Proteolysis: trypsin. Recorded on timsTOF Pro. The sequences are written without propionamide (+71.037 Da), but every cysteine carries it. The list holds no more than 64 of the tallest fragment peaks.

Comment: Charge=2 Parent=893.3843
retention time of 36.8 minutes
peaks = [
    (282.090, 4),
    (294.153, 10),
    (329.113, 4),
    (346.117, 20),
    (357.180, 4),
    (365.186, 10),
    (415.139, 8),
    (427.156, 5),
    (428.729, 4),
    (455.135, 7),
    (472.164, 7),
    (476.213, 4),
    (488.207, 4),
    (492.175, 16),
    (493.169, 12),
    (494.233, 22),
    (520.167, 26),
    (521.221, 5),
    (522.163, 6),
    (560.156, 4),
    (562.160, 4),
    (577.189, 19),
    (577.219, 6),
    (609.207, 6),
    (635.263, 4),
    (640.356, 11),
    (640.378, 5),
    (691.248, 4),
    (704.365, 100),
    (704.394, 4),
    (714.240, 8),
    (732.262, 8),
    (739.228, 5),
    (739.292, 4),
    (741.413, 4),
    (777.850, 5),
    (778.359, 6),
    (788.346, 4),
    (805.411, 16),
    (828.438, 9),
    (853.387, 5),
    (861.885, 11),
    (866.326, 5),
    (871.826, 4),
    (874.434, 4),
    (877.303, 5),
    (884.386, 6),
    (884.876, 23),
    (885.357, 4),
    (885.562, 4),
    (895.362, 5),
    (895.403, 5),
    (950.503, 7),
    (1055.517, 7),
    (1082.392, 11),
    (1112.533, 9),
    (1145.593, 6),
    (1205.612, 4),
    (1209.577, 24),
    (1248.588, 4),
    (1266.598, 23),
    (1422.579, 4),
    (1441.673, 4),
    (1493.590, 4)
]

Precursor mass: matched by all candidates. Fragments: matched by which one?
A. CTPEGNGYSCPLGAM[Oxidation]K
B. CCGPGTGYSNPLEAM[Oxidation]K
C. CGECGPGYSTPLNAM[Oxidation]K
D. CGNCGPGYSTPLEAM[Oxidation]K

The answer is D. Series b and y, matched ions: 2 for A, 5 for B, 3 for C and 14 for D.

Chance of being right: 99%
Assigned peaks: 294.153 -> y2, 346.117 -> b3, 365.186 -> y3, 476.213 -> y4-H2O, 494.233 -> y4, 520.167 -> b4, 560.156 -> b5-NH3, 577.189 -> b5, 704.365 -> y6, 714.240 -> b7-NH3, 741.413 -> y7-CH4SO, 777.850 -> y14++, 778.359 -> y14++ isotope, 805.411 -> y7, 874.434 -> y8-H2O, 877.303 -> b8-NH3, 884.386 -> p-H2O++, 884.876 -> p-NH3++, 1055.517 -> y9, 1082.392 -> b10, 1112.533 -> y10, 1209.577 -> y11, 1248.588 -> y12-H2O, 1266.598 -> y12